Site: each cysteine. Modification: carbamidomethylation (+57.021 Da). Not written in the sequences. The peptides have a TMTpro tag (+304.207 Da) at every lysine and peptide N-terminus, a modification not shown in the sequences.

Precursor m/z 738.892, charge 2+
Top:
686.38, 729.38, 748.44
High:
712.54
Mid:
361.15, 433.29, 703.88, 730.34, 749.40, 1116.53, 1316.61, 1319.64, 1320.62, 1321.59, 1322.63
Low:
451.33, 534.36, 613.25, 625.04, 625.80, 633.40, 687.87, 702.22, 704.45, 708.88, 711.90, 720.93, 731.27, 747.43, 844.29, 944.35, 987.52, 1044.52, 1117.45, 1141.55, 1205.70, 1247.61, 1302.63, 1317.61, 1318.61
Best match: QTVDPAAEWR
Match confidence: very high
Chemical formula: C59[13C]7H102N16[15N]2O20
Theoretical neutral mass: 1475.7693 Da
Backbone bonds with an ion: 7 of 9
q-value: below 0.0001
Residues whose order the peaks leave open: P5-A7
Annotation: 361.15 y2; 433.29 b1; 534.36 b2; 633.40 b3; 729.38 y6; 730.34 y6 13C; 748.44 b4; 749.40 b4 13C; 844.29 y7; 987.52 b7; 1044.52 y9; 1116.53 b8; 1117.45 b8 13C; 1302.63 b9

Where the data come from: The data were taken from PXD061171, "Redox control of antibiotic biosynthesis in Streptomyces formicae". The sample was sourced from Streptomyces formicae. The sample: material: whole-cell biomass; medium: SFM agar; time: 5 days growth. Cleaved with trypsin. How were the spectra acquired? On Orbitrap Eclipse, using CID. Fragment masses are of low resolution, good to about 0.5 m/z.